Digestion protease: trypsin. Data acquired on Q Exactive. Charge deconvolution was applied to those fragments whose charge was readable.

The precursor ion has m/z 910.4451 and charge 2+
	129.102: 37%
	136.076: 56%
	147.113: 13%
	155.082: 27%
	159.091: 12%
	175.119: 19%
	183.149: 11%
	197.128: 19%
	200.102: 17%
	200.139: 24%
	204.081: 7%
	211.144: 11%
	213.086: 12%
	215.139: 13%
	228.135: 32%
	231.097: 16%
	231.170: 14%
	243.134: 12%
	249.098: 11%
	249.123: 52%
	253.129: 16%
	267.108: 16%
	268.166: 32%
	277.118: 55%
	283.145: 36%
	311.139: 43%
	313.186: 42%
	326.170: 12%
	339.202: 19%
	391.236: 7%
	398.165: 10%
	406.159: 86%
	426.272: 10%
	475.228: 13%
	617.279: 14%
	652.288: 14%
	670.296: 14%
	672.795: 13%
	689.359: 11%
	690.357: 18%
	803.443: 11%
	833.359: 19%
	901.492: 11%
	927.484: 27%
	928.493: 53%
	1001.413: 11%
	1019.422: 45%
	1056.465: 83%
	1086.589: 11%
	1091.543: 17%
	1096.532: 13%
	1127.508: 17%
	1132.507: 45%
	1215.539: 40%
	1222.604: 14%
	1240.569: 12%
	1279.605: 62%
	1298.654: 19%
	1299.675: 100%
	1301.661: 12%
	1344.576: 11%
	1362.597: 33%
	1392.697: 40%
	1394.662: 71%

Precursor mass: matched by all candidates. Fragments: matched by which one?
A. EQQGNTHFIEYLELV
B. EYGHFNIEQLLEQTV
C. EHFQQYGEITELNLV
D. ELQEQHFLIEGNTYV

The answer is C. Per candidate, the matched b and y ions number 3 for A, 0 for B, 8 for C and 1 for D.

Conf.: 99%
Peak assignments: 136.076 = imm. Y, 1132.507 = b9, 1019.422 = b8, 1215.539 = b10-18, 1362.597 = b11, 833.359 = b6, 267.108 = b2, 617.279 = b10^2, 670.296 = b5, 652.288 = b5-18, 231.170 = y2, 672.795 = b11-18^2, 1344.576 = b11-18, 1001.413 = b8-18, 249.098 = b2-18